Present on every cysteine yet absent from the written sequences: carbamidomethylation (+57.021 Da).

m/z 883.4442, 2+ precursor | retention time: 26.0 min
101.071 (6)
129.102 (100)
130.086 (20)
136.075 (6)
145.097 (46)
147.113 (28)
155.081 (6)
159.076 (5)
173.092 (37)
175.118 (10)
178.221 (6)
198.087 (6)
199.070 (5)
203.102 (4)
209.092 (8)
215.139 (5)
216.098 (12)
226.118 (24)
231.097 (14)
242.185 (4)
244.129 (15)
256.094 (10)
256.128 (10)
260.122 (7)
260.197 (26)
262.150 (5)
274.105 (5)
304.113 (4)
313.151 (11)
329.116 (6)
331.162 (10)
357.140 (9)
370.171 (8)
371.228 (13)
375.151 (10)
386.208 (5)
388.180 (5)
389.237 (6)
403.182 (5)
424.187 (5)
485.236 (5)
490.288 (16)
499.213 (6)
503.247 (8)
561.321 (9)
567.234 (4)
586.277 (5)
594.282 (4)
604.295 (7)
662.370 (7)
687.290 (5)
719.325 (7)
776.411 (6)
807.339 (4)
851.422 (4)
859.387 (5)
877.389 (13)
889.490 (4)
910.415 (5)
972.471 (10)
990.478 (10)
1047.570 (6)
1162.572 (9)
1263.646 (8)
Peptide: TASDKTDSALNTATEIK (high)
Modifications: none
Calculated mass: 1764.8741 Da
Share of listed intensity explained: 81%
Bond coverage: 14 of 16
Observed mass: 1764.874 Da
Order not fixed by the main ion series: T1-A2, S8-A9
Explained peaks: 129.10 -> y1-H2O, 130.09 -> y1-NH3, 145.10 -> a2, 147.11 -> y1, 155.08 -> b2-H2O, 159.08 -> internal AS, 173.09 -> b2, 198.09 -> internal NT-H2O, 203.10 -> internal TE-CO, 216.10 -> internal NT, 231.10 -> internal TE, 242.19 -> y2-H2O, 244.13 -> internal DK, 256.09 -> internal ASD-H2O, 260.12 -> b3, 260.20 -> y2, 274.11 -> internal ASD, 304.11 -> internal TDS, 313.15 -> internal SDK-H2O, 331.16 -> internal SDK, 357.14 -> b4-H2O, 371.23 -> y3-H2O, 375.15 -> b4, 388.18 -> internal NTAT, 389.24 -> y3, 403.18 -> internal TATE, 485.24 -> b5-H2O, 490.29 -> y4, 503.25 -> b5, 561.32 -> y5, 586.28 -> b6-H2O, 594.28 -> b12-H2O++, 604.30 -> b6, 662.37 -> y6, 719.33 -> b7, 776.41 -> y7, 859.39 -> b9-H2O, 877.39 -> b9, 889.49 -> y8, 972.47 -> b10-H2O, 990.48 -> b10, 1047.57 -> y10, 1162.57 -> y11, 1263.65 -> y12

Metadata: Recorded for this sample: run type: standard. Precursors were fragmented using HCD. Material: synthetic peptides.